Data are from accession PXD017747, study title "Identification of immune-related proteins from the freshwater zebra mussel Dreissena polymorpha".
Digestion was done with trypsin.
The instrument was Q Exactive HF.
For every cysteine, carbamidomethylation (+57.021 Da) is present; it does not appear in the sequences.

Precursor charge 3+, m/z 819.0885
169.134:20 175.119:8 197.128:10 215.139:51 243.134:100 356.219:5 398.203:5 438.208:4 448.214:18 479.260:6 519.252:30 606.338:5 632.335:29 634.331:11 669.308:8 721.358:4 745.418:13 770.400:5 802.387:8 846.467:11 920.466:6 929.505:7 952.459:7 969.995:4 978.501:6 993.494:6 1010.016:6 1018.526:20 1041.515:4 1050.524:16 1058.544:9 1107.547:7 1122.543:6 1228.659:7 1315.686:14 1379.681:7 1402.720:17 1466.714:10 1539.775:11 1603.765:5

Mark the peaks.
243.134 -> b2 | 215.139 -> a2 | 519.252 -> y5 | 632.335 -> y6 | 1018.526 -> y21-CH4SO++ | 169.134 -> int. PV-CO | 448.214 -> y4 | 1402.720 -> y14-CH4SO | 1050.524 -> y21++ | 1315.686 -> y13-CH4SO | 745.418 -> y7 | 846.467 -> y8 | 1539.775 -> y15-CH4SO | 197.128 -> int. PV | 1466.714 -> y14 | 1058.544 -> y10-CH4SO | 175.119 -> y1 | 802.387 -> y15++ | 952.459 -> y19++ | 1379.681 -> y13 | 1228.659 -> y12-CH4SO | 929.505 -> y9-CH4SO | 993.494 -> y9 | 920.466 -> y19-CH4SO++ | 1122.543 -> y10 | 398.203 -> int. PVGGS | 1603.765 -> y15 | 356.219 -> b3 | 1041.515 -> y21-H2O++

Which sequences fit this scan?
LEIPVGGSVHSSGIEM(ox)TLLAGSER
Confidence: confident, 99%

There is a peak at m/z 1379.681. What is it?
For m/z 1379.681, the assignment is y13: the last 13 residues (SGIEMTLLAGSER), charge 1+.